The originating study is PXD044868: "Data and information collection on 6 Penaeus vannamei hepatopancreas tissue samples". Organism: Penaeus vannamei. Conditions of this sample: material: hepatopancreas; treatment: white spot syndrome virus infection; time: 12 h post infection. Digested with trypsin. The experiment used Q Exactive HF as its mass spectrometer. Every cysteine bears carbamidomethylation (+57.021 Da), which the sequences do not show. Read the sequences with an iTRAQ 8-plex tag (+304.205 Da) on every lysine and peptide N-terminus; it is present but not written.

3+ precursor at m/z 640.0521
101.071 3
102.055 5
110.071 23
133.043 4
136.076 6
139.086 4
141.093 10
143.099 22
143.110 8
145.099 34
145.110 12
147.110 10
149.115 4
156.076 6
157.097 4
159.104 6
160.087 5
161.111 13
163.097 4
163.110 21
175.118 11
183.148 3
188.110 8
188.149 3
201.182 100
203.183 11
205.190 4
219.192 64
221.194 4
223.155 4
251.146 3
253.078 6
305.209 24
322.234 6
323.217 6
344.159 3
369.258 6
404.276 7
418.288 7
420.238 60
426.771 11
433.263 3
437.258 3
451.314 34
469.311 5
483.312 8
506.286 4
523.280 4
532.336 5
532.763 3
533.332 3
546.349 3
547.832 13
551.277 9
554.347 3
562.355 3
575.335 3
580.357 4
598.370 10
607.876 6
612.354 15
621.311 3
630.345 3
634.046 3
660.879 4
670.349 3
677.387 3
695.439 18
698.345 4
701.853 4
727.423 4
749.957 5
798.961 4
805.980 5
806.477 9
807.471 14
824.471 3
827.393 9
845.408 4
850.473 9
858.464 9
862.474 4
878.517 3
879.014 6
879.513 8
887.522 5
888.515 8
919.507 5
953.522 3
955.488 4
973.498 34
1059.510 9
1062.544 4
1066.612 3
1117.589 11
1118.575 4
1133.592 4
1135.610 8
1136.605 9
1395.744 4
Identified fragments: 102.055: immonium E, 305.209: tag ion, 420.238: b1, 426.771: b2++, 451.314: y1, 483.312: b3++, 547.832: b4++, 612.354: b5++, 634.046: precursor-H2O+++, 660.879: b6++, 695.439: y3, 749.957: y7++, 806.477: y4-H2O, 824.471: y4, 953.522: y5, 1066.612: y6
ID: DKIEEPFK
Posterior probability: 99%
Also possible: -
Chemical formula: C67[13C]21H144N19[15N]3O24
Error: +0.3 ppm
Intensity explained: 23%
Backbone bonds with an ion: 7 of 7
From protein: Calnexin (C7M84_003679, A0A423UBJ2)
Taxon: Penaeus vannamei
Observed mass: 1917.134 Da
Order taken from the database: none